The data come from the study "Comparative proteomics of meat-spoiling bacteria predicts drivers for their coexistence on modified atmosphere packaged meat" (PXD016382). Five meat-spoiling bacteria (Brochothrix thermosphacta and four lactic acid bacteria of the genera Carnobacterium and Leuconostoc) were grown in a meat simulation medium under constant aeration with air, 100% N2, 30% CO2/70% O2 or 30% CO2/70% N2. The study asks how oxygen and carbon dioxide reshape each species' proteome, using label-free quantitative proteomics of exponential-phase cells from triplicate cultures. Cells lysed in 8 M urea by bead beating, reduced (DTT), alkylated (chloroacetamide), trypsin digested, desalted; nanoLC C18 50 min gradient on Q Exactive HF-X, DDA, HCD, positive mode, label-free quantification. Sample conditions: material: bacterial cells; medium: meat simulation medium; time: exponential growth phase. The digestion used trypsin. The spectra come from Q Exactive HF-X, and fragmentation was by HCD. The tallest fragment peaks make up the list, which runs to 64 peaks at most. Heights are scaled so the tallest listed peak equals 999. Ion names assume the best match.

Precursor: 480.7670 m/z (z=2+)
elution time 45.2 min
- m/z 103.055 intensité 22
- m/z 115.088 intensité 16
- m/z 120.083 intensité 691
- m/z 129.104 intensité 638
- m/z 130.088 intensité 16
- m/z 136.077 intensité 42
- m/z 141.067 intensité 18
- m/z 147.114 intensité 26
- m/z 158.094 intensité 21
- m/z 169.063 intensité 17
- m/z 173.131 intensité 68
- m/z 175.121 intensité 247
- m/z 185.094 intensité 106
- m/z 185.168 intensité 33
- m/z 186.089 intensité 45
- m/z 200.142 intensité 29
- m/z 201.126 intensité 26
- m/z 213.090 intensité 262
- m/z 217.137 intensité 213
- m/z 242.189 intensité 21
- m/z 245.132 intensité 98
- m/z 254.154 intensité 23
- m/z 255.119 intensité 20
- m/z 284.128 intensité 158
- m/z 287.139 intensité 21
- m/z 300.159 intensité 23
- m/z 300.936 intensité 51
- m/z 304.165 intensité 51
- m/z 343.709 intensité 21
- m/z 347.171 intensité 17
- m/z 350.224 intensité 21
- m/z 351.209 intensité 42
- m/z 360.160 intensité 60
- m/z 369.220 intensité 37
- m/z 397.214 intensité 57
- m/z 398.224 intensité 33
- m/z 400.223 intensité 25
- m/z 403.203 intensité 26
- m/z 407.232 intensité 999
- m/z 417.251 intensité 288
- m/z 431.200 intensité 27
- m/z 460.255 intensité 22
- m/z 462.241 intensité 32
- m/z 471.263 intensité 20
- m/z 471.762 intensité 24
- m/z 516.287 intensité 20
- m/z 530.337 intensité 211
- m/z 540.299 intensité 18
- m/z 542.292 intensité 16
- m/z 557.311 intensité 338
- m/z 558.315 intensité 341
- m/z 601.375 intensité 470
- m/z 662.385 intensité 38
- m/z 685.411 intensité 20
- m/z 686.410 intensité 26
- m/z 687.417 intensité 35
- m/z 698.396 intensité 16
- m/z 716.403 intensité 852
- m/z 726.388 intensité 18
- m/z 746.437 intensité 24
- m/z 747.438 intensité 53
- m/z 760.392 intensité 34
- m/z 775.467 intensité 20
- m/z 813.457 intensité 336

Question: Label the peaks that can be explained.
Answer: 407.232 -> y7(2+) | 716.403 -> y6 | 120.083 -> imm. F | 601.375 -> y5 | 813.457 -> y7 | 417.251 -> y3 | 213.090 -> int PD | 175.121 -> y1 | 217.137 -> a2 | 530.337 -> y4 | 284.128 -> int PDA | 185.094 -> int PD-CO | 245.132 -> b2 | 360.160 -> b3 | 397.214 -> int PDAI | 304.165 -> y2 | 398.224 -> y7-H2O(2+) | 431.200 -> b4 | 403.203 -> a4 | 400.223 -> y3-NH3 | 471.762 -> p-H2O(2+) | 300.159 -> int DAI | 158.094 -> y1-NH3 | 287.139 -> y2-NH3 | 698.396 -> y6-H2O

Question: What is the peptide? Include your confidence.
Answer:
* FPDAIIER [99%]

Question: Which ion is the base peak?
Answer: The peak at m/z 407.232 comes from y7(2+), that is, the last 7 residues (PDAIIER), charge 2+.

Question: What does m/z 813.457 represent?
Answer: Assignment for m/z 813.457: y7, i.e. the last 7 residues (PDAIIER), charge 1+.

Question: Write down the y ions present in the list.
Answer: y1, y2, y3, y4, y5, y6 and y7.